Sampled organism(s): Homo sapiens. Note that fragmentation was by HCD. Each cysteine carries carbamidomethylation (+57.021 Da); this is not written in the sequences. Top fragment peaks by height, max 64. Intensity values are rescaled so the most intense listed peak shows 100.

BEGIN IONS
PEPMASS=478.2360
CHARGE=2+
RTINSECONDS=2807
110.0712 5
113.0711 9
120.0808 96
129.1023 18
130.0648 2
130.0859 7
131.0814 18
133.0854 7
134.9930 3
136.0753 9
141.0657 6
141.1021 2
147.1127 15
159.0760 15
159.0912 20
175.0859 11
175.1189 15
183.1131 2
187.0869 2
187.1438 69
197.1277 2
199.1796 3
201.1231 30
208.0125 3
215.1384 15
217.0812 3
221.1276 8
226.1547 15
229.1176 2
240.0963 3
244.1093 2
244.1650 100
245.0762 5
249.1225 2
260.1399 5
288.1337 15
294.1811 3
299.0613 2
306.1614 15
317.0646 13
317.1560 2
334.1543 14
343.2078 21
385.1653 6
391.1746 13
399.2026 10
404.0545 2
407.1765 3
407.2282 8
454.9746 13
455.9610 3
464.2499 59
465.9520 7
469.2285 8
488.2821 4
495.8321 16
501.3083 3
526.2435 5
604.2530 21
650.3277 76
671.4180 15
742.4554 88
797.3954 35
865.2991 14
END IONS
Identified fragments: 147.1127 is y1 +K | 244.1650 is y2 +P | 407.2282 is y3 +Y | 464.2499 is y4 +G | 650.3277 is y5 +W | 797.3954 is y6 +F | 399.2026 is y6++ | 159.0760 is b2 +GT | 129.1023 is y1-H2O | 130.0859 is y1-NH3 | 226.1547 is y2-H2O | 317.1560 is y5-NH3++ | 141.0657 is b2-H2O | 288.1337 is b3-H2O | 131.0814 is a2 | 469.2285 is parent-H2O++ | 221.1276 is TF-CO internal | 244.1093 is WG internal | 249.1225 is TF internal | 306.1614 is FW-CO internal | 334.1543 is FW internal | 391.1746 is FWG internal | 120.0808 is imm(F) | 136.0753 is imm(Y) | 159.0912 is imm(W)
Suggested sequence: GTFWGYPK
Confidence in the match: 99%
Chemical formula: C48H62N10O11 | Monoisotopic mass: 954.4600 Da | Precursor mass error: -2.6 ppm | Explained intensity: 57% | Taxon: Homo sapiens | Precursor neutral mass: 954.457 Da | Order not shown by the fragments: G1-T2